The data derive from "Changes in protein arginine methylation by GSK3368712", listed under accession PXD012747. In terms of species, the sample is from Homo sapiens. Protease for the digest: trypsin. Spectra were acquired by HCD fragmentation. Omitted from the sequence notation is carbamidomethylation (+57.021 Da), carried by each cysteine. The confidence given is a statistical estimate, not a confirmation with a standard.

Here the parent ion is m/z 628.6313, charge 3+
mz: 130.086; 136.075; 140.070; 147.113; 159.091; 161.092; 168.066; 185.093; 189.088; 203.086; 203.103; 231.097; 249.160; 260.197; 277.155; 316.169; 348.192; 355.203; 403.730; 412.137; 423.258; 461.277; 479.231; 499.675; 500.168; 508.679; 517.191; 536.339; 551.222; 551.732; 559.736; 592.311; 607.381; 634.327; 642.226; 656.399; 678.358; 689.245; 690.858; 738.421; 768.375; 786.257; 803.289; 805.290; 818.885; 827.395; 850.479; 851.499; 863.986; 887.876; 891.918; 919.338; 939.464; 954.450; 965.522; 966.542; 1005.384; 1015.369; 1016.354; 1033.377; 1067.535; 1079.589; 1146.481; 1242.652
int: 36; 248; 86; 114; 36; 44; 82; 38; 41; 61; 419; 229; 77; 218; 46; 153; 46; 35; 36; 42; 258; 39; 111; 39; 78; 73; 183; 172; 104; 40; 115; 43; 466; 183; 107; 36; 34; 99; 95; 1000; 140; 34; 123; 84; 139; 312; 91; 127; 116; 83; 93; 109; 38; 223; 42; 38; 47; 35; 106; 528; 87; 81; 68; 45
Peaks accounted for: 130.086 is y1-NH3, 136.075 is Imm-Y, 147.113 is y1, 203.086 is internal MA, 203.103 is a2, 231.097 is b2, 249.160 is internal LY-CO, 260.197 is y2, 277.155 is internal LY, 316.169 is internal IMA, 348.192 is internal ALY, 412.137 is internal CNH, 423.258 is y3, 461.277 is internal ALYL, 479.231 is internal MALY, 508.679 is b8-NH3 2+, 517.191 is b8 2+, 536.339 is y4, 607.381 is y5, 642.226 is b5, 738.421 is y6, 805.290 is b6, 818.885 is y13-NH3 2+, 827.395 is y13 2+, 851.499 is y7, 891.918 is y14 2+, 919.338 is b7, 1005.384 is a8, 1015.369 is b8-H2O, 1016.354 is b8-NH3, 1033.377 is b8, 1079.589 is y9, 1242.652 is y10
Best hit: TECNHYNNIMALYLK - 99%
Modifications: only the fixed ones
Elemental formula: C82H126N22O25S2
Cleavages seen: 12 of 14
Protein: DNA damage-binding protein 1 (DDB1, Q16531)
Species: Homo sapiens
Neutral mass: 1882.872 Da